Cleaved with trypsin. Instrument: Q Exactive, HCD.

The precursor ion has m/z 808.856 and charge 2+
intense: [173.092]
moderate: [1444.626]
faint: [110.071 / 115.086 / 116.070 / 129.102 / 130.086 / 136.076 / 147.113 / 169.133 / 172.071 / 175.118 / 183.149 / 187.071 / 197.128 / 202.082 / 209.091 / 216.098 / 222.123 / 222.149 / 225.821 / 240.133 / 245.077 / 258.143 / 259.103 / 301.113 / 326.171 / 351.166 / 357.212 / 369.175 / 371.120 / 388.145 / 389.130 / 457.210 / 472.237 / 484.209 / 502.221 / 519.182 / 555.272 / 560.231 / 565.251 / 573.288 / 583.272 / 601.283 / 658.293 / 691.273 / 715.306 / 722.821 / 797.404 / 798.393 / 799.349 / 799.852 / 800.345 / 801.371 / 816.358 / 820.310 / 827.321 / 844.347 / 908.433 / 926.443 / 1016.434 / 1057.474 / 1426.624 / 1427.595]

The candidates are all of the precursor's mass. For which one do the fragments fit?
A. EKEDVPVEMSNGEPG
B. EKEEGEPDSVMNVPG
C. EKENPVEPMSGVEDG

EKEDVPVEMSNGEPG, labeled A. How many b and y ions match? 14 for A, 5 for B and 2 for C.

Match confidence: 99%
Fragment ions: [(169.133, "internal-VP-CO"), (172.071, "internal-NG"), (173.092, "y2"), (187.071, "internal-GE"), (197.128, "internal-VP"), (202.082, "internal-SN"), (240.133, "b2-H2O"), (245.077, "internal-ED"), (258.143, "b2"), (259.103, "internal-SNG"), (301.113, "internal-NGE"), (326.171, "internal-PVE"), (369.175, "b3-H2O"), (388.145, "internal-SNGE"), (457.210, "internal-PVEM"), (472.237, "internal-KEDV"), (484.209, "b4-H2O"), (502.221, "b4"), (560.231, "y6"), (573.288, "a5"), (583.272, "b5-H2O"), (601.283, "b5"), (658.293, "b12^2"), (691.273, "y7"), (722.821, "b13^2"), (797.404, "b7"), (799.852, "precursor-H2O^2"), (800.345, "precursor-NH3^2"), (820.310, "y8"), (908.433, "b8-H2O"), (926.443, "b8"), (1016.434, "y10"), (1057.474, "b9"), (1426.624, "b13-H2O"), (1427.595, "b13-NH3"), (1444.626, "b13")]